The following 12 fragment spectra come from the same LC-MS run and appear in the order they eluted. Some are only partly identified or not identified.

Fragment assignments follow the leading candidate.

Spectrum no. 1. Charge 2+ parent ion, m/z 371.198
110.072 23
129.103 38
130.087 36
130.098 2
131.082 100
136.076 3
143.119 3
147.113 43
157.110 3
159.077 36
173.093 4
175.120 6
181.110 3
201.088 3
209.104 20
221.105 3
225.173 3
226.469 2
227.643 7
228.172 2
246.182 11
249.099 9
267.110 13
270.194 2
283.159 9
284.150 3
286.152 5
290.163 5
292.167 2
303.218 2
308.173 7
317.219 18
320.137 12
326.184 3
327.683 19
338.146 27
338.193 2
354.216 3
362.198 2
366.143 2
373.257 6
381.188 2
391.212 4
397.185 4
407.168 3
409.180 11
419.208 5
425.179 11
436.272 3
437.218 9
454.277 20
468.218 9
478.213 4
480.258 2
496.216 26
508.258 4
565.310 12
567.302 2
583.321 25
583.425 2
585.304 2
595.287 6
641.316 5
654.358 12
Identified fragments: none
Candidate: not identified

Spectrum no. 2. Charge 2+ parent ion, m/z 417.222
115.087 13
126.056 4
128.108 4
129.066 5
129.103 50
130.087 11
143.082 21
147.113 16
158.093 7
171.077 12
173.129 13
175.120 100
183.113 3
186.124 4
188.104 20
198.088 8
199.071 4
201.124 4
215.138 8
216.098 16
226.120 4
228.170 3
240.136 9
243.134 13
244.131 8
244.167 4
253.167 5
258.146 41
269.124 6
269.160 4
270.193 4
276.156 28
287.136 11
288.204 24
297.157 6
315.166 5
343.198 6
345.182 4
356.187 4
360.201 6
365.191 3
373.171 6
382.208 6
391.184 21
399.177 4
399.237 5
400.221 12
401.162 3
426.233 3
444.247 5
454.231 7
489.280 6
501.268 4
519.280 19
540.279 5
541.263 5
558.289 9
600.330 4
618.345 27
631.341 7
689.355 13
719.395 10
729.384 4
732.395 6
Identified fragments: 129.103 y1-H2O; 130.087 y1-NH3; 147.113 y1; 188.104 a2; 198.088 b2-H2O; 199.071 b2-NH3; 216.098 b2; 258.146 y2-H2O; 276.156 y2; 297.157 b3-H2O; 315.166 b3; 343.198 internal VKD; 360.201 y6²⁺; 373.171 y3-H2O; 391.184 y3; 426.233 b4-NH3; 444.247 internal TVKD; 501.268 y4-H2O; 519.280 y4; 540.279 b5-H2O; 541.263 b5-NH3; 558.289 b5; 618.345 y5; 719.395 y6
Candidate: NTVKDEK (confidence 0.95)
Residues whose order the peaks leave open: none

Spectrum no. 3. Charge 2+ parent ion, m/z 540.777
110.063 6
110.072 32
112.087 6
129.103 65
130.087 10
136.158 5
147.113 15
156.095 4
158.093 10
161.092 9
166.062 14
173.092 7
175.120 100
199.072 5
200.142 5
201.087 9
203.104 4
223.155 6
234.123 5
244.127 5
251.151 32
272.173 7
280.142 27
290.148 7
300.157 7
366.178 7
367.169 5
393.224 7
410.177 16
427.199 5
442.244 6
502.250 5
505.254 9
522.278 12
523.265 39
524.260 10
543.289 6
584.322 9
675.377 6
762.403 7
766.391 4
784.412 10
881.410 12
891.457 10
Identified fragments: none
Candidate: no peptide assigned

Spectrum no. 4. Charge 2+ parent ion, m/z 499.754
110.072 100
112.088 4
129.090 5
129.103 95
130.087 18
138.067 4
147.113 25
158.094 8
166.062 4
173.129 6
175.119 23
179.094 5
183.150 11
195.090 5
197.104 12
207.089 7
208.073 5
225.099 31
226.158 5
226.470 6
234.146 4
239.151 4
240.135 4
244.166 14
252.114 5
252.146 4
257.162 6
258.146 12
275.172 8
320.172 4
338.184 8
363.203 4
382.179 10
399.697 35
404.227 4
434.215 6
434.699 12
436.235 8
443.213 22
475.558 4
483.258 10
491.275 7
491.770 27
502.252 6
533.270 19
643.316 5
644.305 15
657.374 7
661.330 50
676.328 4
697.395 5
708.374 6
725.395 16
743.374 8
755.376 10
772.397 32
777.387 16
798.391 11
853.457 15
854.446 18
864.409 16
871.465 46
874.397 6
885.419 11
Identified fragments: 110.072 imm. H; 112.088 imm. R-NH3; 158.094 y1-NH3; 173.129 a2; 175.119 y1; 320.172 b3-H2O; 338.184 b3; 399.697 y6²⁺; 404.227 y3; 434.215 y7-H2O²⁺; 434.699 y7-NH3²⁺; 443.213 y7²⁺; 533.270 y4; 643.316 y5-H2O; 644.305 y5-NH3; 661.330 y5; 798.391 y6; 885.419 y7
Candidate: ISHQEQTR (confidence 0.95)
Residues whose order the peaks leave open: Q6-T7
Probable co-eluting peptide: KVDRPEQK [z=2] - 147.113 y1; 275.172 y2; 657.374 y5; 725.395 b6; 772.397 y6; 853.457 b7; 871.465 y7

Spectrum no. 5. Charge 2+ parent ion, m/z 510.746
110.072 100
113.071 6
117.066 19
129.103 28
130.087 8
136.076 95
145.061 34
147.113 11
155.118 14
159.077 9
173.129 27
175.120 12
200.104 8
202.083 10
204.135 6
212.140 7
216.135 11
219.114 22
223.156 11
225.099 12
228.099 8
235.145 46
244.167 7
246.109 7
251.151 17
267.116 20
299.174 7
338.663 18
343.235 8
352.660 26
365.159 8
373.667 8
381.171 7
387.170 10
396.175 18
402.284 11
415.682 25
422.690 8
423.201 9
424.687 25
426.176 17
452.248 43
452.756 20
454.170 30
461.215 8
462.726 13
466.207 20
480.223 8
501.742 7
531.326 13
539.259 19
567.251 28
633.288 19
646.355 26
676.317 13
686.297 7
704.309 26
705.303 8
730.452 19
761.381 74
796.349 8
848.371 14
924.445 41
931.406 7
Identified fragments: 110.072 imm. H; 129.103 y1-H2O; 130.087 y1-NH3; 147.113 y1; 204.135 y2; 216.135 b2; 219.114 b4-NH3²⁺; 299.174 b3-H2O; 352.660 y6²⁺; 501.742 prec-H2O²⁺; 567.251 y5; 686.297 y6-H2O; 704.309 y6
Candidate: KSTHM[Oxidation]TDGK (confidence 0.25)

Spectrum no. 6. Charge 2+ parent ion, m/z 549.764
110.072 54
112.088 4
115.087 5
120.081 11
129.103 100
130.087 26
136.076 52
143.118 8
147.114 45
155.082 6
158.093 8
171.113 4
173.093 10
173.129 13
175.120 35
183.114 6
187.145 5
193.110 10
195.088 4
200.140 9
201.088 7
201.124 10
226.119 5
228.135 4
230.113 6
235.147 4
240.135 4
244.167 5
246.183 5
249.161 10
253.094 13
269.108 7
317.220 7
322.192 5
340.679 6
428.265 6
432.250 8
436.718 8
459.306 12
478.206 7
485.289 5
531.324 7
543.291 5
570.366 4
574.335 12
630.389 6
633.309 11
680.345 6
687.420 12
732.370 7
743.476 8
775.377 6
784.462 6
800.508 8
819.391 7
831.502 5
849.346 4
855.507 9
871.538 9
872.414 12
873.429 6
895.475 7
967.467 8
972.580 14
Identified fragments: none
Candidate: unknown

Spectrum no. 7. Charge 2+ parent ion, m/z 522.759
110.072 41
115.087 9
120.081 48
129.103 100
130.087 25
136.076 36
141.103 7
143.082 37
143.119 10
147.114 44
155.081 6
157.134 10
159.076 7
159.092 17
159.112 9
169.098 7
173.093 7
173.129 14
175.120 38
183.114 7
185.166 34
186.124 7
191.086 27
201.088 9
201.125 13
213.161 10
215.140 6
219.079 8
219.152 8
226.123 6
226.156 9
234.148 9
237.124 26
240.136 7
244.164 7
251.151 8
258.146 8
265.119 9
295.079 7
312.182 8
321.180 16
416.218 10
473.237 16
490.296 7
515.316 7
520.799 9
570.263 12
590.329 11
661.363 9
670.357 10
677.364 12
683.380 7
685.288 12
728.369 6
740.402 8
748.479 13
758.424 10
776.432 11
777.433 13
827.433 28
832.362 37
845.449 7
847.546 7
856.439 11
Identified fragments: 110.072 imm. H; 120.081 imm. F; 175.120 y1; 185.166 a2; 213.161 b2; 312.182 y2; 570.263 y4; 685.288 y5; 832.362 y6
Candidate: LVFDEEHR (confidence 0.75)
Probable co-eluting peptide: LSSPATLNSR [z=2] - 201.125 b2; 590.329 y5; 661.363 y6; 758.424 y7; 845.449 y8

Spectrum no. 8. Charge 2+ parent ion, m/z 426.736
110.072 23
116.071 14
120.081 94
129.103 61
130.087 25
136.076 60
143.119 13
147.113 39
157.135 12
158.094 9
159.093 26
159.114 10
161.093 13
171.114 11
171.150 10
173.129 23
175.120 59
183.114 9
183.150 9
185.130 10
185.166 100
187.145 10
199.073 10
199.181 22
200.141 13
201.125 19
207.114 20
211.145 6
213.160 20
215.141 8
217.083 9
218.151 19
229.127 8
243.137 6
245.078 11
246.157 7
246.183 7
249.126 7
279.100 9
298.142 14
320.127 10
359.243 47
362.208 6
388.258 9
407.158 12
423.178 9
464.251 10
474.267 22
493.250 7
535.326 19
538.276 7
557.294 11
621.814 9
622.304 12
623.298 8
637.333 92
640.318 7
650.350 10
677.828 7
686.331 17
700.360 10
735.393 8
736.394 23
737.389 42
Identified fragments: 120.081 imm. F; 129.103 y1-H2O; 130.087 y1-NH3; 147.113 y1; 185.166 a2; 213.160 b2; 362.208 y4; 493.250 y5; 622.304 y6-H2O; 623.298 y6-NH3; 640.318 y6; 735.393 y7-H2O
Candidate: VLFMASGK (confidence 0.65)

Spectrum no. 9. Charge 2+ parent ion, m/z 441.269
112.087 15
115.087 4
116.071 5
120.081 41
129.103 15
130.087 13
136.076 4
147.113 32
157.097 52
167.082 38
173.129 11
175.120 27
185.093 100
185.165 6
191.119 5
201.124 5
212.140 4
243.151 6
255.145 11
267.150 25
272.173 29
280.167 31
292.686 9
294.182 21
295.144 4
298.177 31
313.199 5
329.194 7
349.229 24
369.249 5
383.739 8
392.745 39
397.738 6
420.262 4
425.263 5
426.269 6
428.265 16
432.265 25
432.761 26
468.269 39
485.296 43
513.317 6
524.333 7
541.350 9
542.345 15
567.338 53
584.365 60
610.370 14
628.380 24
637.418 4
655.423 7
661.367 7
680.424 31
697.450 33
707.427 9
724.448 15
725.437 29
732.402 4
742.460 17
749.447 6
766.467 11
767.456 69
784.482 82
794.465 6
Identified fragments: 112.087 imm. R-NH3; 175.120 y1; 255.145 y2-NH3; 272.173 y2; 329.194 b3; 432.265 prec-H2O²⁺; 432.761 prec-NH3²⁺; 513.317 b5; 610.370 b6; 707.427 b7; 725.437 y7
Candidate: RTAALPPR (confidence 0.55); alternatively PSVAVRPR (confidence 0.10)

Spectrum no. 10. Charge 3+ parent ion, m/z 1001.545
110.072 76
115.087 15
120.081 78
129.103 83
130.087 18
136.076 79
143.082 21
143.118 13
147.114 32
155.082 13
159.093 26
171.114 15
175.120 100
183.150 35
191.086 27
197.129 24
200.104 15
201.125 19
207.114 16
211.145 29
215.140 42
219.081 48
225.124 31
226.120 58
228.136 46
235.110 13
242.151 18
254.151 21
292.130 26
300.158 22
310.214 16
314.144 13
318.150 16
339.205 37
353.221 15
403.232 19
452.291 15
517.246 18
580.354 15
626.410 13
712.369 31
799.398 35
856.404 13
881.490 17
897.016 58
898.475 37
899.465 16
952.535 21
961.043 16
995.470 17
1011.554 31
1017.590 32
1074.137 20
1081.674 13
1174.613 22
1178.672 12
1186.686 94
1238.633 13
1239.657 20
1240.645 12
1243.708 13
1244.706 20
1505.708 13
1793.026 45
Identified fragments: none
Candidate: no reliable match

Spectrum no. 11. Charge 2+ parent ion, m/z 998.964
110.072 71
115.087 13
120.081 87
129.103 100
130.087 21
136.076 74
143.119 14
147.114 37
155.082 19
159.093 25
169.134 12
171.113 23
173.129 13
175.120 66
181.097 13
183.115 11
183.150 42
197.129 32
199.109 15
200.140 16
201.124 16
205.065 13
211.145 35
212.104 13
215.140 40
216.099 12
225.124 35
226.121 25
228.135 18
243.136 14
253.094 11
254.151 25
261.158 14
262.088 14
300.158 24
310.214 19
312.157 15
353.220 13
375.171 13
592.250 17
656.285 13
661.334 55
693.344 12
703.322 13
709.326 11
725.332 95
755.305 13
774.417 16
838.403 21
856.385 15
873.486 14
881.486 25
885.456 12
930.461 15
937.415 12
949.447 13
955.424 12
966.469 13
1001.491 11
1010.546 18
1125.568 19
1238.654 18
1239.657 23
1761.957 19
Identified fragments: none
Candidate: unidentified

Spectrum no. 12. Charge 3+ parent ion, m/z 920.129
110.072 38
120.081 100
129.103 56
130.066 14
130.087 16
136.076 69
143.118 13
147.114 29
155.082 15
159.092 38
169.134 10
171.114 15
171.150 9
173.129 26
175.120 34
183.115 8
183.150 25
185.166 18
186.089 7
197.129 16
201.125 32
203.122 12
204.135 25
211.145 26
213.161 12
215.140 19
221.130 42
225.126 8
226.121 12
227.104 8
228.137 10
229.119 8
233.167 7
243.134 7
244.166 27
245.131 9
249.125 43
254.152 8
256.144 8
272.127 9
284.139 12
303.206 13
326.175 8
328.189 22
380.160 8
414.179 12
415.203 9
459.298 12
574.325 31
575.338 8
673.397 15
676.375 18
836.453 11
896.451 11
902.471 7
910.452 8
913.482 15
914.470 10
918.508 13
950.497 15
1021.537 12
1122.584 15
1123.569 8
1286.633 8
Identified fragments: 120.081 imm. F; 129.103 y1-H2O; 130.087 y1-NH3; 136.076 imm. Y; 147.114 y1; 155.082 internal PG; 159.092 imm. W; 185.166 a2; 186.089 internal NA; 201.125 internal LD-CO; 204.135 y2; 213.161 b2; 226.121 internal APG; 229.119 internal LD; 272.127 internal VDG; 303.206 y3; 328.189 b3; 415.203 internal DLW; 459.298 y5; 574.325 y6; 673.397 y7; 836.453 y8; 896.451 b8-NH3; 913.482 b8; 950.497 y9; 1021.537 y10; 1122.584 y11
Candidate: VLDLWTNAPGMQFYTANYVDGVVGK (confidence 0.90)
Residues whose order the peaks leave open: V1-L2, L4-A8, P9-Y14, G21-V22

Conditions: enzyme=trypsin. For these spectra the fragmentation method was HCD.